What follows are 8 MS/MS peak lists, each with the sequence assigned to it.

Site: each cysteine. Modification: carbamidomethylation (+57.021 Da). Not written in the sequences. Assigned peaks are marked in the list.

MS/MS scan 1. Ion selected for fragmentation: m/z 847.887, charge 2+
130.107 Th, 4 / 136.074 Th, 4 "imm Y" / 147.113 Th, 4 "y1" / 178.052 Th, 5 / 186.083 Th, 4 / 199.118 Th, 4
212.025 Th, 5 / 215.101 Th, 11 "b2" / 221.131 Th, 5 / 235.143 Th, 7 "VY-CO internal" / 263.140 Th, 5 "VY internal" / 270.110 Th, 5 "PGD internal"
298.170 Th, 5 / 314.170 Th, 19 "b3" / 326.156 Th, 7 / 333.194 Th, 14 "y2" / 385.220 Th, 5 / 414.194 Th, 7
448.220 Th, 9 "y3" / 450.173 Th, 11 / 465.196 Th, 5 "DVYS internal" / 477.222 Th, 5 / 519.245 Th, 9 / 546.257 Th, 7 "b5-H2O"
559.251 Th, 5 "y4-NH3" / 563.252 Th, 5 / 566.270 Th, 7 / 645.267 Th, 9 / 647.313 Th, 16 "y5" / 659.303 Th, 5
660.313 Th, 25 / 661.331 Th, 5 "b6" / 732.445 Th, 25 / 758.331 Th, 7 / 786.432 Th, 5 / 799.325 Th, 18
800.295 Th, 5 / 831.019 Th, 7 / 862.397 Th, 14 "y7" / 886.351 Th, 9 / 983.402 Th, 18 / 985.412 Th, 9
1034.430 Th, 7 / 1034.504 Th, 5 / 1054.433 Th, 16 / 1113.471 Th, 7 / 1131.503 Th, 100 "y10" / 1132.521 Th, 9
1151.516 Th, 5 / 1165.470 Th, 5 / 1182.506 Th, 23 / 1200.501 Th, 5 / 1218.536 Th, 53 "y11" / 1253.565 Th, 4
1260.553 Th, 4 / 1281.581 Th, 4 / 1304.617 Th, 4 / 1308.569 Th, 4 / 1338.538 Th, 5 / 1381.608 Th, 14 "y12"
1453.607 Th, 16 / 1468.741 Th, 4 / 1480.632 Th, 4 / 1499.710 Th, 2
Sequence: VDVYSPGDSQAQDWK
ID confidence: near certain
Alternatives: none found

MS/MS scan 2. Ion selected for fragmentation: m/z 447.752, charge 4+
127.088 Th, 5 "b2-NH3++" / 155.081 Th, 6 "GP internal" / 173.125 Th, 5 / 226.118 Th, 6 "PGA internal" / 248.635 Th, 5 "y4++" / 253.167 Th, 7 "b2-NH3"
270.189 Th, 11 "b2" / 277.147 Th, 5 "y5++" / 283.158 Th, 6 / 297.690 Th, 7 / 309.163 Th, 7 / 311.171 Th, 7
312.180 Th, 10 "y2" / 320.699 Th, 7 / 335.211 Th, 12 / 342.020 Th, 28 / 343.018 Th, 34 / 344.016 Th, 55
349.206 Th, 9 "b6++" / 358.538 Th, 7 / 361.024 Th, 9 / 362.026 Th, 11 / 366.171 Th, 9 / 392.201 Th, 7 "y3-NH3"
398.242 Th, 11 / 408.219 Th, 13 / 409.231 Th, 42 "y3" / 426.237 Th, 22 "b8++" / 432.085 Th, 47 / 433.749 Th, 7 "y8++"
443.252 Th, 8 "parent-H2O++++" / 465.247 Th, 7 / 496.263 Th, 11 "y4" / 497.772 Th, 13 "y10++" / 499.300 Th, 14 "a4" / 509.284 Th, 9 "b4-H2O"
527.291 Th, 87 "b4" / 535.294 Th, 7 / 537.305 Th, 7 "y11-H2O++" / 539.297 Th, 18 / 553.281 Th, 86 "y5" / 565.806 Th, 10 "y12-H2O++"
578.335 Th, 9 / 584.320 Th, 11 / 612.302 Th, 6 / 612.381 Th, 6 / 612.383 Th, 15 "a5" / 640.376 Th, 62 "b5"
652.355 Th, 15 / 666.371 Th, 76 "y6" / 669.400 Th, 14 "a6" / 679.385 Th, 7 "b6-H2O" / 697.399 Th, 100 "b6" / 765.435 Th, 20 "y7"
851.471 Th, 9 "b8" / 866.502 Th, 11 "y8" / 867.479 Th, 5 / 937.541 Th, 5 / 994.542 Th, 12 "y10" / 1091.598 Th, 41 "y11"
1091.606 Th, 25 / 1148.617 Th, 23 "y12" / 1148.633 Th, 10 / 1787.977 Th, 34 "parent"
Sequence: LRQELGPGATVLGSPHR
ID confidence: near certain
Alternatives: none found

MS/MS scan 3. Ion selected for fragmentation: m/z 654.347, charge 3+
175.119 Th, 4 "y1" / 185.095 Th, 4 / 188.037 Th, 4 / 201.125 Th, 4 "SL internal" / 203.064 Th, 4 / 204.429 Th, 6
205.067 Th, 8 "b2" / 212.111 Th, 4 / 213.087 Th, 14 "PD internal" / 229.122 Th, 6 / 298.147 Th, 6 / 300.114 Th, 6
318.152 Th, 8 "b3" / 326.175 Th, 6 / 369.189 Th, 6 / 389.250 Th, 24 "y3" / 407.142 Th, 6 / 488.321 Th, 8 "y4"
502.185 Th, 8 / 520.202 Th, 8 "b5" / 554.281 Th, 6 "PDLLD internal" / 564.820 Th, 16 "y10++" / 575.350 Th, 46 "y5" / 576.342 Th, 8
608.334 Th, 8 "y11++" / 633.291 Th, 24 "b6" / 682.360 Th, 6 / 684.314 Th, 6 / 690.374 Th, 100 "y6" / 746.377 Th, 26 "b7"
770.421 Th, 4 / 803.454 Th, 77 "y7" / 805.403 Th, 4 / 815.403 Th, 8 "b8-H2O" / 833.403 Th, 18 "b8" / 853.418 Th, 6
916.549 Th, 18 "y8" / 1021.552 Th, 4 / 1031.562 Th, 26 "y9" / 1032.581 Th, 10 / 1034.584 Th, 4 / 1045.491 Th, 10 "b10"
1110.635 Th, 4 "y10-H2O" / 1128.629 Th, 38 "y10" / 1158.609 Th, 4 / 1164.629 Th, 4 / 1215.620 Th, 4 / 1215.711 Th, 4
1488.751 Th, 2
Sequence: GM[+15.9949]IDSLLSPDLLDSVLTR
ID confidence: near certain
Alternatives: none found

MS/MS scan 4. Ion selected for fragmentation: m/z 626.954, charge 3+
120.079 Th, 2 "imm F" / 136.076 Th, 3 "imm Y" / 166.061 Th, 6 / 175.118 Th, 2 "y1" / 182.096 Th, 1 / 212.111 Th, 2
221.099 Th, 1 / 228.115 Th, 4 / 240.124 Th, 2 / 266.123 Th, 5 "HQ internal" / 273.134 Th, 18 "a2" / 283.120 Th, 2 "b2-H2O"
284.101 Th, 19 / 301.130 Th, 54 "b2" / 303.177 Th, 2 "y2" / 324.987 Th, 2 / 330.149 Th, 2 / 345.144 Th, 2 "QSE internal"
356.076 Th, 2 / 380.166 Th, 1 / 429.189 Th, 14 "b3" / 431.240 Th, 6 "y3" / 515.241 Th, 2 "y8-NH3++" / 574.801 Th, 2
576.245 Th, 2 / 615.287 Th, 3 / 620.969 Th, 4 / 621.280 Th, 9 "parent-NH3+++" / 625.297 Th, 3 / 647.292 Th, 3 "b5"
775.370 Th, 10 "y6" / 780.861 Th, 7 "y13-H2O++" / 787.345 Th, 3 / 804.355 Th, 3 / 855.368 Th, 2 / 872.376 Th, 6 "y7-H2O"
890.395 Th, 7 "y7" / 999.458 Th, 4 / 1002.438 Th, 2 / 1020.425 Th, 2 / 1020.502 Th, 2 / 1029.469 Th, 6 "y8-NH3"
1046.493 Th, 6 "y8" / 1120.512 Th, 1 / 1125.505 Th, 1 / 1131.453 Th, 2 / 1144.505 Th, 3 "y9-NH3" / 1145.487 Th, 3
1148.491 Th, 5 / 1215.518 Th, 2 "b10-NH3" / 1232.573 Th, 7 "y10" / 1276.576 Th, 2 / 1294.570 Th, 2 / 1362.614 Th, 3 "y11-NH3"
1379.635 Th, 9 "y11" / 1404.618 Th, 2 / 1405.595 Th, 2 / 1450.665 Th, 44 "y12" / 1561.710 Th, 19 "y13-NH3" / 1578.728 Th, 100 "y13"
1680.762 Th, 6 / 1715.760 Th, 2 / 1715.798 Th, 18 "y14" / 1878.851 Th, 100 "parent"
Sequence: YHQAFADRDQSEQQR
ID confidence: near certain
Alternatives: none found

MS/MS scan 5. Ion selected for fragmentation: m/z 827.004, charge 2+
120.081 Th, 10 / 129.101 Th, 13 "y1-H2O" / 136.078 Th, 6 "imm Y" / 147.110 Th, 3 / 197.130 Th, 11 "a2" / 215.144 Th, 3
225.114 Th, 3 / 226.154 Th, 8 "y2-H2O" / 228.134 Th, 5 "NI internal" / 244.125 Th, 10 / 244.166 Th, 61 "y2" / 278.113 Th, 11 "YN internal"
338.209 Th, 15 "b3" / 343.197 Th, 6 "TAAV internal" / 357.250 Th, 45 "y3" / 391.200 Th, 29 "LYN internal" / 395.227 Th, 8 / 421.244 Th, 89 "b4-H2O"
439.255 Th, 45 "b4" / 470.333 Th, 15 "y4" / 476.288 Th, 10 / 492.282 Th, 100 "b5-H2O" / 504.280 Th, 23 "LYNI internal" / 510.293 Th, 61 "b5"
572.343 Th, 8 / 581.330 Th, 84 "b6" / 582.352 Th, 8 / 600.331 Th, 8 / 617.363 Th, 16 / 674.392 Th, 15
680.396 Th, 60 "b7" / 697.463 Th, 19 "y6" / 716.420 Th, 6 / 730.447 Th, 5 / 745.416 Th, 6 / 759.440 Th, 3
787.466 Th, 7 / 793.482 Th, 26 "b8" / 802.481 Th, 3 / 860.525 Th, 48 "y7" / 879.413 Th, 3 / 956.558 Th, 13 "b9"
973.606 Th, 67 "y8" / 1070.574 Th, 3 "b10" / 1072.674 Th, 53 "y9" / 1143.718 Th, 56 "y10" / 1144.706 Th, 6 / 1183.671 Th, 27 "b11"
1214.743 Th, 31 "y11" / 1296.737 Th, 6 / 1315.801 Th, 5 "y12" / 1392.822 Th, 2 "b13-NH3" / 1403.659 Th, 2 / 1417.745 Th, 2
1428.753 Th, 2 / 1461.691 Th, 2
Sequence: [-17.0265]-QILTAAVLYNIILPK
ID confidence: near certain
Alternatives: none found

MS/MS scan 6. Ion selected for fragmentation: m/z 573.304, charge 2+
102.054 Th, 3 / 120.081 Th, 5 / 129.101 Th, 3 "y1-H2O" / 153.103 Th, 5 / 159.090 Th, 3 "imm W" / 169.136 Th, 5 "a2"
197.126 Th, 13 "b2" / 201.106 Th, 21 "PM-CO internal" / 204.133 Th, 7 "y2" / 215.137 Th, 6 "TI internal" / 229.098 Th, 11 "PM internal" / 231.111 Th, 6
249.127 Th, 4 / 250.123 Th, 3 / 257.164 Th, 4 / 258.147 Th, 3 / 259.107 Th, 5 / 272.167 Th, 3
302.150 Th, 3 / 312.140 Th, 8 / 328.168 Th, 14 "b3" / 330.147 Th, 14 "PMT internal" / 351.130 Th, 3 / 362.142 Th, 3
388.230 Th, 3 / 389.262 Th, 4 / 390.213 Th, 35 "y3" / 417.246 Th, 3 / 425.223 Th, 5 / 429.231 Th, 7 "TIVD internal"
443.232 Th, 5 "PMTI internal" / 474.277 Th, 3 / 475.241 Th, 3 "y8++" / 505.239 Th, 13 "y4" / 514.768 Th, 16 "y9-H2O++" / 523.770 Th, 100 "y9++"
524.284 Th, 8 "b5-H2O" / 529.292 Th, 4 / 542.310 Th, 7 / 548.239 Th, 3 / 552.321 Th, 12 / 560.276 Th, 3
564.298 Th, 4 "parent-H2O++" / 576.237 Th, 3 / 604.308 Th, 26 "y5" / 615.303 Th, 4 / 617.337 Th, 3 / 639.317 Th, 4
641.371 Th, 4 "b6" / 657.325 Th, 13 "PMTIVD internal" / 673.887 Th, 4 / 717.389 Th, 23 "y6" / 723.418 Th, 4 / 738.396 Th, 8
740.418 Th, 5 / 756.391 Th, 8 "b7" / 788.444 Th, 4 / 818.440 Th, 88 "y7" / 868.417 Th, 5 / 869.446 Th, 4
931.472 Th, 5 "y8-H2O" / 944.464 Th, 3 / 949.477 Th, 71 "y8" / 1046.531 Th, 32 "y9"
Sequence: VPMTIVDWGK
ID confidence: near certain
Alternatives: none found

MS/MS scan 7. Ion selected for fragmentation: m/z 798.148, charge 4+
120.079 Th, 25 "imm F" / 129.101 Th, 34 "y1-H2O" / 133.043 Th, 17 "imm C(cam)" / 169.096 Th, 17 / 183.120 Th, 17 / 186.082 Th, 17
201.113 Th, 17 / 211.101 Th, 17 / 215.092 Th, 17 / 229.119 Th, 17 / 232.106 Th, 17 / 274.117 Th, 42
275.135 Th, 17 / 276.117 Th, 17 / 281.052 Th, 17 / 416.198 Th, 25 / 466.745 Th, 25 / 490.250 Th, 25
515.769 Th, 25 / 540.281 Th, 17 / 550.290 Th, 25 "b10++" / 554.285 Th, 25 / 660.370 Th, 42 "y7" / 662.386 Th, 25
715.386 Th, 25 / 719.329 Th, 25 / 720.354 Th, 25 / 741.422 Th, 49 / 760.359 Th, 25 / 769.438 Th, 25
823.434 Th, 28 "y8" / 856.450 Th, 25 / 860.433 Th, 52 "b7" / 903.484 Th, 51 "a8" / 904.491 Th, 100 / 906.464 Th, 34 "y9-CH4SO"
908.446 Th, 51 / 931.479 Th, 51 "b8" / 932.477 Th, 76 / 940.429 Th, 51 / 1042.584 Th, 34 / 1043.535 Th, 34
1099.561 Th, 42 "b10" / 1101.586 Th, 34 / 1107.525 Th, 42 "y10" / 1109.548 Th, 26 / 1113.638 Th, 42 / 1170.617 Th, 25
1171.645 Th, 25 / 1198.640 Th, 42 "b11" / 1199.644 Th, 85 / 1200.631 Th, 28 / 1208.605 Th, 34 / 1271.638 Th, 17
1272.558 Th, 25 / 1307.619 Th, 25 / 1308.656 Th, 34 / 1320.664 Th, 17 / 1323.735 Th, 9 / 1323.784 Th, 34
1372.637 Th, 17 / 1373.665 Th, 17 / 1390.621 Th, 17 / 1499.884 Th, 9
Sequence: LVSRPFCAPAVICVTFTYHM[+15.9949]YGLGQGTK
ID confidence: very likely
Alternatives: none found

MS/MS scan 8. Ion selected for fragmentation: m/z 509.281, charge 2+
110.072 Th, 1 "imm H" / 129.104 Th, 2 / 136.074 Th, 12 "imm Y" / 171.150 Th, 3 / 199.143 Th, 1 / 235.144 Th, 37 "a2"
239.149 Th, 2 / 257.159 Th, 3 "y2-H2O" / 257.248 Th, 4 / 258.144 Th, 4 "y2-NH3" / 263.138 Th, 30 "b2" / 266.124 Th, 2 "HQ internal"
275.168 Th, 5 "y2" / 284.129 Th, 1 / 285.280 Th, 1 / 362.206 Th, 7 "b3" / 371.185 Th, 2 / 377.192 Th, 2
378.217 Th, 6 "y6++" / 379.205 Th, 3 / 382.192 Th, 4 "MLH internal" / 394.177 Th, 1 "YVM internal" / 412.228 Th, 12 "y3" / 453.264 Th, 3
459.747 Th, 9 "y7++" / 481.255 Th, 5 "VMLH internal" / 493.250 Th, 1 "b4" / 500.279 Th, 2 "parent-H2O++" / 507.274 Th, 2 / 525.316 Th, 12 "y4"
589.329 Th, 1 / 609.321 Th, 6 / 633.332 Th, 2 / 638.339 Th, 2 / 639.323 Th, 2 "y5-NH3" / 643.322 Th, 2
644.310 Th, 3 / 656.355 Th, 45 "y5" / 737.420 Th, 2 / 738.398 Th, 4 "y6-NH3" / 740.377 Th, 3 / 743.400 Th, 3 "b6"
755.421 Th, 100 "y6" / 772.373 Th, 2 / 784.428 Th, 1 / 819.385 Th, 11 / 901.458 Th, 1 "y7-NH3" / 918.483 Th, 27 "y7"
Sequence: VYVMLHQK
ID confidence: near certain
Alternatives: none found

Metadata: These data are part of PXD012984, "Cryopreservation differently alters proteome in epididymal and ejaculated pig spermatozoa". Organism: Sus scrofa domesticus. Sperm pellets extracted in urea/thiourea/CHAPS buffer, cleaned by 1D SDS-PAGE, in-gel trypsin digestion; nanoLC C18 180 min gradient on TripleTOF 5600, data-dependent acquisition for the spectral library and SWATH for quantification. The sample was digested using trypsin. Spectra were acquired on TripleTOF 5600.